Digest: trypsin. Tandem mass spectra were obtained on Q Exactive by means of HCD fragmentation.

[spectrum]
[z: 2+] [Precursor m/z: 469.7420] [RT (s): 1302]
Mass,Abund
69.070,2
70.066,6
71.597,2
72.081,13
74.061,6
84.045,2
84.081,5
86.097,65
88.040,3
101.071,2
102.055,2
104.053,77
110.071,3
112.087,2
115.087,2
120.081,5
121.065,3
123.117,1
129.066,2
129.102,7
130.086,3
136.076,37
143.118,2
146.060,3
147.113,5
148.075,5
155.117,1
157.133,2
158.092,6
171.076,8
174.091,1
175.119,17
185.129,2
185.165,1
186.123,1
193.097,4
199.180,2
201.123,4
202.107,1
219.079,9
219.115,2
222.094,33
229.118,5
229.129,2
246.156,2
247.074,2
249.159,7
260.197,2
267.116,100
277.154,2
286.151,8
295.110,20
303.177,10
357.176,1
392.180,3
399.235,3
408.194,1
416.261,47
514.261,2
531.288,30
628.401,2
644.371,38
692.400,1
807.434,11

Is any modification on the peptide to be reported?
No reportable modification.

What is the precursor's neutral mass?
937.469 Da, which is the difference m/z − 1.00728 multiplied by 2.

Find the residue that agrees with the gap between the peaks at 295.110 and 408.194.
The spacing comes out at 113.084. That corresponds to leucine or isoleucine (L/I), residue mass 113.084.

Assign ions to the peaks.
86.097 L/I immonium, 88.040 D immonium, 101.071 int. GA-CO, 104.053 M immonium, 112.087 R-NH3 immonium, 129.066 int. GA, 136.076 Y immonium, 158.092 y1-NH3, 175.119 y1, 201.123 int. ID-CO, 229.118 int. ID, 229.129 y2-NH3, 246.156 y2, 249.159 int. YI-CO, 267.116 a2, 277.154 int. YI, 286.151 y3-NH3, 295.110 b2, 303.177 y3, 357.176 int. DIGA, 392.180 int. YID, 399.235 y4-NH3, 408.194 b3, 416.261 y4, 514.261 y5-NH3, 531.288 y5, 644.371 y6, 807.434 y7

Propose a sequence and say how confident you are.
MYIDIGAR (very strong, 99%)

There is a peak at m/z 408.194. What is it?
The peak at m/z 408.194 belongs to b3, i.e. the first 3 residues (MYI), charge 1+.

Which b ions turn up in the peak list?
b2 and b3.